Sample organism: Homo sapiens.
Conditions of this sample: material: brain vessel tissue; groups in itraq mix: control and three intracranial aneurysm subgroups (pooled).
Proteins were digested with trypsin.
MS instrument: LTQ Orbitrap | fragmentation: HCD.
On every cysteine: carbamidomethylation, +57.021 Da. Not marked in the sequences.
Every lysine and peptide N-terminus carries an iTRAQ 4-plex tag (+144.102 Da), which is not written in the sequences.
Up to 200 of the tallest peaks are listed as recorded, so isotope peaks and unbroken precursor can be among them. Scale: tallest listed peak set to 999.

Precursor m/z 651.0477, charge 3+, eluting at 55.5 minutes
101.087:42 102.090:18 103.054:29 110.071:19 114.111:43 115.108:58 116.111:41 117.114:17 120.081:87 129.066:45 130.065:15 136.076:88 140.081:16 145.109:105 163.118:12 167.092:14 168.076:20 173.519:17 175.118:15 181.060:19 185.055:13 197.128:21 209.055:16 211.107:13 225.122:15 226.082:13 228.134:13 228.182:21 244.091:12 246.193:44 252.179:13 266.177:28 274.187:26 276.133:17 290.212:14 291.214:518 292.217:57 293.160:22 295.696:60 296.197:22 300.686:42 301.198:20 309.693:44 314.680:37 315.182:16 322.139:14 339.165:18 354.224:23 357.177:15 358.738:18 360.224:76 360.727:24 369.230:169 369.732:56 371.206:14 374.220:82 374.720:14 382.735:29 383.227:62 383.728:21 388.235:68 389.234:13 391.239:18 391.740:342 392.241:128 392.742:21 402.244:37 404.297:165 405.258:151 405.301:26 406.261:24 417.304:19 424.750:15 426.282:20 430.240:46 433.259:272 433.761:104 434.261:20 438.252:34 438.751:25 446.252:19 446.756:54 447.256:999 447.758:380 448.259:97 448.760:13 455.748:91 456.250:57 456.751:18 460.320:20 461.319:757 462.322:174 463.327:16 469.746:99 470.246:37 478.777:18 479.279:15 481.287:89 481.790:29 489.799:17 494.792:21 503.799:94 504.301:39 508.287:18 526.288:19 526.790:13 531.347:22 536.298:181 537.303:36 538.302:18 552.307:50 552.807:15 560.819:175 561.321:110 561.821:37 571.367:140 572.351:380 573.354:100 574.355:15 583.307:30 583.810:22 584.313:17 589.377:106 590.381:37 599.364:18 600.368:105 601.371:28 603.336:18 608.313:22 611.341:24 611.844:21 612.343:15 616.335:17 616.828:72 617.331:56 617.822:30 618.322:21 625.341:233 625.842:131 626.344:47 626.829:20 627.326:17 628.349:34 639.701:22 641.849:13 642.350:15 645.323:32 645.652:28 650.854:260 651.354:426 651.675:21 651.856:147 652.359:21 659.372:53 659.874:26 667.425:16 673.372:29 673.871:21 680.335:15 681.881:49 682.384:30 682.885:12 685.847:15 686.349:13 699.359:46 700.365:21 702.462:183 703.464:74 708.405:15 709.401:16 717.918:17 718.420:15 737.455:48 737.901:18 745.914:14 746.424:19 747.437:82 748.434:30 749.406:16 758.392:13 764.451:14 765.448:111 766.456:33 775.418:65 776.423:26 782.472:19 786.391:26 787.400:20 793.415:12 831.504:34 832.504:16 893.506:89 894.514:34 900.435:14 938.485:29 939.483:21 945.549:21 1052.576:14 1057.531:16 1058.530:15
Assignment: KGGSFQLNELQGLK - 99%
Elemental formula: C79[13C]9H147N22[15N]3O24
Calculated mass: 1950.1264 Da
Precursor mass error: -2.6 ppm
Cleavages seen: 12 of 13
Neutral mass: 1950.121 Da
Fragment assignments: 447.256 is b6^2 | 461.319 is y3 | 291.214 is y1 | 447.758 is b6^2 13C | 572.351 is y4-NH3 | 625.341 is b9^2 | 702.462 is y5 | 560.819 is b8^2 | 462.322 is y3 13C | 404.297 is y2 | 571.367 is y4-H2O | 625.842 is b9^2 13C | 765.448 is b5 | 561.321 is b8^2 13C | 589.377 is y4 | 145.109 is cleaved tag | 600.368 is b4-H2O | 573.354 is y4-NH3 13C | 448.259 is b6^2 13C2 | 503.799 is b7^2 | 893.506 is b6 | 120.081 is imm F | 747.437 is b5-H2O | 374.220 is b5-H2O^2 | 703.464 is y5 13C | 616.828 is b9-NH3^2 | 383.227 is b5^2 | 115.108 is reporter | 292.217 is y1 13C | 617.331 is b9-NH3^2 13C | 552.307 is b8-NH3^2 | 681.881 is b10^2 | 737.455 is a5 | 626.344 is b9^2 13C2 | 309.693 is b4^2 | 114.111 is reporter | 300.686 is b4-H2O^2 | 116.111 is reporter | 504.301 is b7^2 13C | 561.821 is b8^2 13C2 | 590.381 is y4 13C | 831.504 is y6 | 894.514 is b6 13C | 438.252 is b6-H2O^2 | 766.456 is b5 13C | 748.434 is b5-H2O 13C | 682.384 is b10^2 13C | 673.372 is b10-NH3^2 | 601.371 is b4-H2O 13C | 266.177 is b3^2 | 405.301 is y2 13C | 274.187 is y1-NH3 | 438.751 is b6-H2O^2 13C | 531.347 is b3 | 494.792 is b7-H2O^2 | 945.549 is y7 | 673.871 is b10-NH3^2 13C | 383.728 is b5^2 13C | 417.304 is b1 | 339.165 is internal-LNE-H2O | 616.335 is b9-H2O^2 | 117.114 is reporter | 276.133 is internal-FQ | 832.504 is y6 13C | 463.327 is y3 13C2 | 357.177 is internal-LNE | 574.355 is y4-NH3 13C2 | 552.807 is b8-NH3^2 13C | 745.914 is b11^2 | 374.720 is b5-H2O^2 13C | 228.134 is internal-LN | 226.082 is internal-NE-H2O | 448.760 is b6^2 13C3 | 682.885 is b10^2 13C2 | 244.091 is internal-NE